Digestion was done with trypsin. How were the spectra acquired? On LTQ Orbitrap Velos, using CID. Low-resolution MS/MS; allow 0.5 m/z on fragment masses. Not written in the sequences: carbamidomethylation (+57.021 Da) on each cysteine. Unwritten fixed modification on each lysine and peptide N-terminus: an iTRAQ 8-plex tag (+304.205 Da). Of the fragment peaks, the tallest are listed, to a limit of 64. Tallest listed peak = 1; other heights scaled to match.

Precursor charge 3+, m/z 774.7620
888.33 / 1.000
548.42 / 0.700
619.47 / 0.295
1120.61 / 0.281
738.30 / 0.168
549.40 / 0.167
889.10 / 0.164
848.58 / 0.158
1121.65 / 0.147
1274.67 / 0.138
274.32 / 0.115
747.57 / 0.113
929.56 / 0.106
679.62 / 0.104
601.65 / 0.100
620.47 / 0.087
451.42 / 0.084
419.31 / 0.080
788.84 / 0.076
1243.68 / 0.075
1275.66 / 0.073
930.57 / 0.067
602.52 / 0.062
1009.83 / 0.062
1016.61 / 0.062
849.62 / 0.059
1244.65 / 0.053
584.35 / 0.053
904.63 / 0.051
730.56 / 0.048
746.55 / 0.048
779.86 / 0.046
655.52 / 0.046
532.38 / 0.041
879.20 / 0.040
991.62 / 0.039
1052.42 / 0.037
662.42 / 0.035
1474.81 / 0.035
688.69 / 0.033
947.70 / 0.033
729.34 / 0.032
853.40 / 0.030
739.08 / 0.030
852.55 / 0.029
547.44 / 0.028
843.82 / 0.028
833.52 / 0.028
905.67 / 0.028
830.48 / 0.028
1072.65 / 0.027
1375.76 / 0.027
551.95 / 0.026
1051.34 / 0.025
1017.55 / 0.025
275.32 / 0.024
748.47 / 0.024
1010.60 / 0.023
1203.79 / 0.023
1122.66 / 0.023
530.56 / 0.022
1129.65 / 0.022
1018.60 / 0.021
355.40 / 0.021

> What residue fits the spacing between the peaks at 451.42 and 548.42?
The gap is 97.00, which matches proline (P), residue mass 97.05.

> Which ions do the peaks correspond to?
y1 +K: 451.42
y2 +P: 548.42
y3 +A: 619.47
y4 +Q: 747.57
y5 +T: 848.58
y6 +V: 947.70
b4: 746.55
b5 +S: 833.52
b6 +A: 904.63
b7 +S: 991.62
b8 +E: 1120.61
b11 +PSA: 1375.76
b12 +V: 1474.81
b12 2+: 738.30
b14 2+ +TQ: 852.55
b15 2+ +A: 888.33
y4-NH3: 730.56
y5-H2O: 830.48
y6-H2O: 929.56
b8-H2O 2+: 551.95
b11-H2O 2+: 679.62
y2 M+1: 549.40
y3 M+1: 620.47
y4 M+1: 748.47
y5 M+1: 849.62
b6 M+1: 905.67
b8 M+1: 1121.65

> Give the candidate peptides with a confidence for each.
1) AEQLSASEPSAVTQAPK, 0.99

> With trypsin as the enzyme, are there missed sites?
Missed sites: 0.